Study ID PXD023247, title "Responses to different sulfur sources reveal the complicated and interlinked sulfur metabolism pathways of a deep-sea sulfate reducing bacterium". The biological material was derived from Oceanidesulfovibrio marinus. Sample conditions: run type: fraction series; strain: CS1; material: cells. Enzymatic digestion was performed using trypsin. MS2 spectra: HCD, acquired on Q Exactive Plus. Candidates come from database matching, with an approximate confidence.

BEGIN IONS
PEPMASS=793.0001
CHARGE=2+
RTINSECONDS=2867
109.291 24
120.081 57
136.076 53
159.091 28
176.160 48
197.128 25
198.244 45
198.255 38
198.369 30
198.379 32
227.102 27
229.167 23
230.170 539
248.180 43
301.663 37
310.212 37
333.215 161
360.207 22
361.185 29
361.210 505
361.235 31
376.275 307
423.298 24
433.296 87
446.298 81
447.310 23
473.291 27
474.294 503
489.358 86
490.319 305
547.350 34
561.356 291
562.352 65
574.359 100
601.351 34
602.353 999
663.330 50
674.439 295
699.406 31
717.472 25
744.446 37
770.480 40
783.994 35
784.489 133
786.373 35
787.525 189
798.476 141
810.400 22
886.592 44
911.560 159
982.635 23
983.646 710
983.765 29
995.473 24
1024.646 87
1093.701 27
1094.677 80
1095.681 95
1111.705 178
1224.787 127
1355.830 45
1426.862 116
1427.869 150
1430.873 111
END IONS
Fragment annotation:
376.275: y1
433.296: y2
490.319: y3
561.356: y4
674.439: y5
787.525: y6
886.592: y7
983.646: y8
1111.705: y9
1224.787: y10
361.210: b1
474.294: b2
602.353: b3
699.406: b4
798.476: b5
911.560: b6
1024.646: b7
1095.681: b8
473.291: y3-NH3
1094.677: y9-NH3
333.215: a1
446.298: a2
574.359: a3
770.480: a5
783.994: precursor-H2O++
784.489: precursor-NH3++
197.128: int(PV)
310.212: int(PVI)
423.298: int(PVIL)
230.170: intact tag
Likeliest peptide: [+229.1629]-MIQPVILAGGK[+229.1629]
Certainty: very high, 99%
Modified residues: a TMT 6/10/11-plex tag on the N-terminus and a TMT 6/10/11-plex tag on K11
Monoisotopic mass: 1583.9839 Da
Mass error: +1.1 ppm
Measured neutral mass: 1583.986 Da
Order taken from the database: none